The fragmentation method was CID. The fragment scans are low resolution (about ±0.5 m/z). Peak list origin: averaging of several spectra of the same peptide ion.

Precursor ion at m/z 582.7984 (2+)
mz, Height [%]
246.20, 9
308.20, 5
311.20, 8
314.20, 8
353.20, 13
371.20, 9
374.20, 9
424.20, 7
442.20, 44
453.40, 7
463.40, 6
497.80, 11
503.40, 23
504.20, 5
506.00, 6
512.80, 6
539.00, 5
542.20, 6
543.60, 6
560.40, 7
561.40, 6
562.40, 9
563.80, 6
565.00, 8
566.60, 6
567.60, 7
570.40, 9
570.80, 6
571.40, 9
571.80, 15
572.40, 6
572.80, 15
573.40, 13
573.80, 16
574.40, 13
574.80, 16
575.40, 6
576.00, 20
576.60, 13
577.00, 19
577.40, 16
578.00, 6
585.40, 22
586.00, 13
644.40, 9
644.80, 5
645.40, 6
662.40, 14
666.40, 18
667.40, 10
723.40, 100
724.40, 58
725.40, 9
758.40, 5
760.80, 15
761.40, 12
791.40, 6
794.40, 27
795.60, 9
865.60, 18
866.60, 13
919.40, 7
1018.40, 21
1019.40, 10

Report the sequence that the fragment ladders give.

Precursor: m/z 582.7984; charge: 2+; neutral mass: 1163.582 Da.

Series: y; read from: C-terminus; start: water plus a proton (19.018):
y2 246.20: +227.18 = possibly A + R, or K/Q + V, or L/I + N
y3 374.20: +128.00 = K/Q
y4 503.40: +129.20 = E
y5 666.40: +163.00 = Y
y6 723.40: +57.00 = G
y7 794.40: +71.00 = A
y8 865.60: +71.20 = A
From the last y ion to the whole peptide (MH+): 298.99 = possibly L/I + W

The b ladder begins at 1.007 (a proton) and is read from the N-terminus:
b? 371.20: +370.19 = an unread stretch
b? 442.20: +71.00 = A
b? 662.40: +220.20 = possibly G + Y
b? 791.40: +129.00 = E
b? 919.40: +128.00 = K/Q
b? 1018.40: +99.00 = V
From the last b ion to the whole peptide (MH+, less water): 128.18 = K/Q

Putting the steps together: <gap 298.99>AAGYE(K/Q)V(K/Q). This is not a full sequence.

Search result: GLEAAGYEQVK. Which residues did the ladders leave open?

298.99: GLE, 299.148 by calculation
The peptide's calculated mass is 1163.582 Da.

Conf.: high
Explained peaks:
m/z 246.20: y(2)
m/z 374.20: y(3)
m/z 503.40: y(4)
m/z 666.40: y(5)
m/z 723.40: y(6)
m/z 794.40: y(7)
m/z 865.60: y(8)
m/z 497.80: y(9)++
m/z 371.20: b(4)
m/z 442.20: b(5)
m/z 662.40: b(7)
m/z 791.40: b(8)
m/z 919.40: b(9)
m/z 1018.40: b(10)
m/z 353.20: b(4)-H2O
m/z 644.40: b(7)-H2O
m/z 573.80: prec-H2O++
m/z 504.20: y(4) isotope
m/z 724.40: y(6) isotope
m/z 795.60: y(7) isotope
m/z 866.60: y(8) isotope
m/z 1019.40: b(10) isotope